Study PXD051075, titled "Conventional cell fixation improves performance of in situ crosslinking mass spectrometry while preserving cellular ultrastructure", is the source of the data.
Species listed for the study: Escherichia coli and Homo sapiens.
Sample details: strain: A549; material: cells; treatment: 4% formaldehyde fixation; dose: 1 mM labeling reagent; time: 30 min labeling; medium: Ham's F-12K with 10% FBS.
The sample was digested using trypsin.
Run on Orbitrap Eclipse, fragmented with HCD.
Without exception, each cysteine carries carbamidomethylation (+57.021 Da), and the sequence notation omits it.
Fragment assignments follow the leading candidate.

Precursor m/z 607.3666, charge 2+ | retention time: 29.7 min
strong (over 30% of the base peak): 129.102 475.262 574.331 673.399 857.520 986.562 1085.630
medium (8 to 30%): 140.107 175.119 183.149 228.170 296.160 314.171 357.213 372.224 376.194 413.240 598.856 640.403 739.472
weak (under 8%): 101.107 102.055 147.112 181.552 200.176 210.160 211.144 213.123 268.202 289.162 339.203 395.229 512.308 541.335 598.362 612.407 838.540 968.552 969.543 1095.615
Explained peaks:
  175.12 y1+
  289.16 y2+
  376.19 y3+
  475.26 y4+
  574.33 y5+
  673.40 y6+
  857.52 y7+
  986.56 y8+
  1085.63 y9+
  228.17 b2+
  357.21 b3+
  541.34 b4+
  640.40 b5+
  739.47 b6+
  838.54 b7+
  968.55 y8-H2O+
  969.54 y8-NH3+
  210.16 b2-H2O+
  211.14 b2-NH3+
  339.20 b3-H2O+
  101.11 a1+
  200.18 a2+
  612.41 a5+
  598.36 prec-H2O++
  598.86 prec-NH3++
  296.16 EK[Propionyl]-H2O internal
  314.17 EK[Propionyl] internal
  395.23 VEK[Propionyl]-H2O internal
  413.24 VEK[Propionyl] internal
  512.31 VEK[Propionyl]V internal
  102.06 Imm-E
Peptide matches:
1. KVEK[Propionyl]VVVSNR 0.90
Precursor error: -0.3 ppm
Matched intensity: 79%
Measured neutral mass: 1212.719 Da